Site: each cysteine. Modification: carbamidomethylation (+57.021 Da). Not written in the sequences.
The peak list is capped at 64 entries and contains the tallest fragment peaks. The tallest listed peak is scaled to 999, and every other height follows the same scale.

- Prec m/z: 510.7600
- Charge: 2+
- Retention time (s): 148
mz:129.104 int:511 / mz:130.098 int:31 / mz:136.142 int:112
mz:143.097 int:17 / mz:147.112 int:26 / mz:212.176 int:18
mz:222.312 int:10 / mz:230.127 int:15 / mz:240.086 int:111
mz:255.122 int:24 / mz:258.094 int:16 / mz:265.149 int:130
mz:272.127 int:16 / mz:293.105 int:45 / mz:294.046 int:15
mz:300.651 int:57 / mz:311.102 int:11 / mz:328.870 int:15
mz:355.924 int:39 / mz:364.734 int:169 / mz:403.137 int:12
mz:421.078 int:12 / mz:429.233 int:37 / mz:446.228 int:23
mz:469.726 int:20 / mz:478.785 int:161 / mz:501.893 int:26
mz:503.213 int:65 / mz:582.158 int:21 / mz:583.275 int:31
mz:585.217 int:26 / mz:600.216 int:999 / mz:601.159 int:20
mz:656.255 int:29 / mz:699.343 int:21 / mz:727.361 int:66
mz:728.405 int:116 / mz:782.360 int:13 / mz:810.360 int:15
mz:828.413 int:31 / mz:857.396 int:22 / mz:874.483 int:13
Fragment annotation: 446.23: y4; 300.65: y6^2+ +PG; 728.41: y7 +K; 429.23: y8^2+ +E; 293.11: b2 +YE; 583.28: y6-17; 828.41: b8-18
ID: YEKPGSSPR (0.90)
Chemical formula: C44H69N13O15
Calculated monoisotopic mass: 1019.5036 Da
Share of listed intensity explained: 11%
Precursor neutral mass: 1019.505 Da

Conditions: Proteins were cut into peptides with trypsin. MS used: Orbitrap Fusion Lumos.